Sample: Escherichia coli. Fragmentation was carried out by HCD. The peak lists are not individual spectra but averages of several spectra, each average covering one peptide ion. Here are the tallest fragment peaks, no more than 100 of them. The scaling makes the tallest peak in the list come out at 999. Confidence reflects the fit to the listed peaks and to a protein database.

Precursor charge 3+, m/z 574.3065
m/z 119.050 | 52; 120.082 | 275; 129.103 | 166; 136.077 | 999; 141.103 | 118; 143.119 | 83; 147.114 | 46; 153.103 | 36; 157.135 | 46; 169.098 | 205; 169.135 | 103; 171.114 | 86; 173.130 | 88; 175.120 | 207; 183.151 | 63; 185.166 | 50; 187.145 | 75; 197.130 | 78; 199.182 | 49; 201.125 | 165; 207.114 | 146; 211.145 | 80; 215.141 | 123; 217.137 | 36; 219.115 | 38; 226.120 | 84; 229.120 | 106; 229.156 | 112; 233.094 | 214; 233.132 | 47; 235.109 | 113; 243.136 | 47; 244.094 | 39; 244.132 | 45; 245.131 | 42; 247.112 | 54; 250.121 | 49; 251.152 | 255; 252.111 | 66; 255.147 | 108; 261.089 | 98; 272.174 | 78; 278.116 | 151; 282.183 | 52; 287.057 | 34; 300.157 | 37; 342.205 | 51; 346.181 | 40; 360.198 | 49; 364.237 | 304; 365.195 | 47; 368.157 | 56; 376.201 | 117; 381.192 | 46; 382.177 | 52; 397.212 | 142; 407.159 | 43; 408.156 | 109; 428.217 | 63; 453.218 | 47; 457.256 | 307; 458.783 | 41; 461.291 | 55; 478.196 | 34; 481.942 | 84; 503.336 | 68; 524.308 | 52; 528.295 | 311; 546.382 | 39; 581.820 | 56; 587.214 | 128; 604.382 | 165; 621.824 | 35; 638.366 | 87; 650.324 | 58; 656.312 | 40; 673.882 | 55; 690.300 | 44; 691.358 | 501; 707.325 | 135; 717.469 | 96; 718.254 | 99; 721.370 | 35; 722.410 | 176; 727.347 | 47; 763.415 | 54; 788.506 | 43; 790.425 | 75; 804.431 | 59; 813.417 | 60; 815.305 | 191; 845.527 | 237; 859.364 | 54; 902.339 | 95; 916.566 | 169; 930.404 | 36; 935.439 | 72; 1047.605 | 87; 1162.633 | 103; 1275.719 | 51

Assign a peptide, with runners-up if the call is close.
YNPALDMAGALTTVKR
Match confidence: 0.99

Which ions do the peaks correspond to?
136.077 imm(Y)
845.527 y_8
175.120 y_1
722.410 y_14^2
916.566 y_9
604.382 y_5
278.116 b_2
397.212 int. PALD
1162.633 y_11
261.089 b_2-17
717.469 y_6
638.366 y_12^2
1047.605 y_10
481.942 y_14^3
503.336 y_4
581.820 y_11^2
673.882 y_13^2
859.364 b_8-17
524.308 y_10^2
282.183 int. PAL
1275.719 y_12
250.121 a_2
788.506 y_7
458.783 y_9^2
656.312 b_6-18
300.157 int. ALD